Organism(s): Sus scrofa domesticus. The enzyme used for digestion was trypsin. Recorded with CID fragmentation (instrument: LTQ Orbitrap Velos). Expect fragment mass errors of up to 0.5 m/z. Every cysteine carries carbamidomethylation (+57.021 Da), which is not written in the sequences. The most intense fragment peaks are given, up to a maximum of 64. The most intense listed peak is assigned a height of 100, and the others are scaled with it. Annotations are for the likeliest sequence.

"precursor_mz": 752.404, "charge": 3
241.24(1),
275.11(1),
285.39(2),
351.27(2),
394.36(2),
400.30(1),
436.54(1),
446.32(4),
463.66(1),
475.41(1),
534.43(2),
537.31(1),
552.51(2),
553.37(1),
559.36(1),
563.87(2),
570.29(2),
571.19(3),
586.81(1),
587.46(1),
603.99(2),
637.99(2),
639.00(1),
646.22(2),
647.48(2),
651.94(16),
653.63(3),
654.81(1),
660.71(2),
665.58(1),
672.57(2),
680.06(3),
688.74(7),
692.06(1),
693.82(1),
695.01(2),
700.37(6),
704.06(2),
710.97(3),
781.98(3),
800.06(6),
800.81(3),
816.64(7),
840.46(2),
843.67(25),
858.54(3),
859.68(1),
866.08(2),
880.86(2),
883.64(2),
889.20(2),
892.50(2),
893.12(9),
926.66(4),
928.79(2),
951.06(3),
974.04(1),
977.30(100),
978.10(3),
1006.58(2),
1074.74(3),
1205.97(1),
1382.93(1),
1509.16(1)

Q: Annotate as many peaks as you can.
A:
446.32: y4
858.54: y8
700.37: y14 2+
800.06: y16 2+
843.67: y17 2+
893.12: y18 2+
928.79: y19 2+
977.30: y20 2+
651.94: y20 3+
859.68: y8 isotope

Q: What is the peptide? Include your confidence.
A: SSQPAVSQAGAVVSKPTTLPSSR
Probability: 0.99

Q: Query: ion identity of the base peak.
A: m/z 977.30, ion y20 2+, the last 20 residues (PAVSQAGAVVSKPTTLPSSR), charge 2+.

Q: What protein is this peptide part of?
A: NADH:ubiquinone oxidoreductase core subunit S7 (NDUFS7, A0A8D1ELJ5), residues 87 to 109; number of other genes with the same peptide: 2.